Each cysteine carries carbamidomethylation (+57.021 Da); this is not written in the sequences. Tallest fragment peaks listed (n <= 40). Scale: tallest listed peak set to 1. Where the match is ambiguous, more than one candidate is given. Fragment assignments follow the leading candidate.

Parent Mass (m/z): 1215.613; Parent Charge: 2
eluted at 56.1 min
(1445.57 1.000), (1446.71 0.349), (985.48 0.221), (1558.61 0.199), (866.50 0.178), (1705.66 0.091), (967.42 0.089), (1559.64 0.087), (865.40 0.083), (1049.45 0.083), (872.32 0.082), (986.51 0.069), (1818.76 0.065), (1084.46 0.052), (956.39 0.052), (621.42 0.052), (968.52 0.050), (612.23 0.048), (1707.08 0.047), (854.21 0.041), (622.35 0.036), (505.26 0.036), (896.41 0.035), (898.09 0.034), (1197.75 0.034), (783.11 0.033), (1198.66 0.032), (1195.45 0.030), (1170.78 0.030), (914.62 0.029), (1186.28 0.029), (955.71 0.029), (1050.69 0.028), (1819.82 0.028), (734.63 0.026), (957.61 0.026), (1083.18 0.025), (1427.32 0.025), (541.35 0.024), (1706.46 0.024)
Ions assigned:
mz,ion
1049.45,y10
1445.57,y13
1558.61,y14
1705.66,y15
1818.76,y16
612.23,b7
872.32,b9
985.48,b10
1195.45,b12
854.21,b9-H2O
967.42,b10-H2O or y17++
986.51,b10 M+1
1446.71,y13 M+1
1559.64,y14 M+1
1819.82,y16 M+1
Rank 1: APGGITDLFIPIWSETGGQDDLK
Probability correct: 0.90
PTMs: none
Formula: C110H168N26O36
Cleavages seen: 6 of 22
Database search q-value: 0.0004
Neutral mass: 2429.211 Da
Order taken from the database: A1-D7, P11-I12, S14-K23

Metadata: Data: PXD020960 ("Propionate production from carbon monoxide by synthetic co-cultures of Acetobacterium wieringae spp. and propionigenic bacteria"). Organisms in this study: Acetobacterium wieringae and Anaerotignum neopropionicum DSM 3847. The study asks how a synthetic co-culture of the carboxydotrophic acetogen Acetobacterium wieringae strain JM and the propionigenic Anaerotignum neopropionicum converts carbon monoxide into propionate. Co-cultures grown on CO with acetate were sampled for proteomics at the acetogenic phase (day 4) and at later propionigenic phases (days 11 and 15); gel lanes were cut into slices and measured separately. Conditions of this sample: strain: Acetobacterium wieringae strain JM + Anaerotignum neopropionicum DSM 3847; material: cell pellet; treatment: carbon monoxide with 20 mM acetate; medium: basal medium with 1 mM formate, 0.1 g/L yeast extract, 20 mM acetate, CO/N2/CO2 (50:30:20) headspace; time: day 15; extract: SDS lysate, in-gel trypsin digest; fraction: gel slice 1. The digesting enzyme was trypsin. Mass spectrometer LTQ Orbitrap, fragmentation CID. Low-resolution MS/MS; allow 0.5 m/z on fragment masses.